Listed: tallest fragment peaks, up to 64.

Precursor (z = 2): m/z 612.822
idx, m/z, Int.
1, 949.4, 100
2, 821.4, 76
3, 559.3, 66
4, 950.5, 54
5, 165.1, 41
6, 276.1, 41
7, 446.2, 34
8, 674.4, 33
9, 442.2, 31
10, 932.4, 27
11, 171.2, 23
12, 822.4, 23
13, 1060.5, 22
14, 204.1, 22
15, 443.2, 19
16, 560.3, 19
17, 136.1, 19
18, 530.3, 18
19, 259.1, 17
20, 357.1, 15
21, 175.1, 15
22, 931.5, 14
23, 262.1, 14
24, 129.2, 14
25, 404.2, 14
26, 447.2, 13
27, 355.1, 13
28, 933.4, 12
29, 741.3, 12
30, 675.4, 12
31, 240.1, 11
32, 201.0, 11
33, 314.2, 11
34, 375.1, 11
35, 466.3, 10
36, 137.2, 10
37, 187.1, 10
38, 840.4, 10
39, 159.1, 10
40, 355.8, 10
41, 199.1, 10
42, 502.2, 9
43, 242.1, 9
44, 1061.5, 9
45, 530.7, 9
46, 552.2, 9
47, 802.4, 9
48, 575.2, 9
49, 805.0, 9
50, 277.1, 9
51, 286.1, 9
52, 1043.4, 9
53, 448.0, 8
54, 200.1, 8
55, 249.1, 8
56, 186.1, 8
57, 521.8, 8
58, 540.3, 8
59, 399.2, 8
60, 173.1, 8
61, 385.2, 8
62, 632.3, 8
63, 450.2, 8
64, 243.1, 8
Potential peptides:
1. FQQFDLALSR	99%
PTMs: none | Formula: C56H85N15O16 | Calculated monoisotopic mass: 1223.6299 Da | Matched intensity: 55% | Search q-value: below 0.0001 | Precursor neutral mass: 1223.629 Da
Interpreted peaks: 175.1 y1, 259.1 b2-NH3, 262.1 y2, 276.1 b2, 375.1 y3, 404.2 b3, 446.2 y4, 447.2 y4 isotope, 559.3 y5, 560.3 y5 isotope, 674.4 y6, 675.4 y6 isotope, 821.4 y7, 822.4 y7 isotope, 931.5 y8-H2O, 932.4 y8-NH3, 933.4 y8-NH3 isotope, 949.4 y8, 950.5 y8 isotope, 1060.5 y9-NH3, 1061.5 y9-NH3 isotope

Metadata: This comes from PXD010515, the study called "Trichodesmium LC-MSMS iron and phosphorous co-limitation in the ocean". The material is from Trichodesmium erythraeum IMS101. Recorded for this sample: strain: IMS101. The proteins underwent trypsin digestion. The instrument was Orbitrap Fusion. Fragment m/z values are accurate only to about 0.5.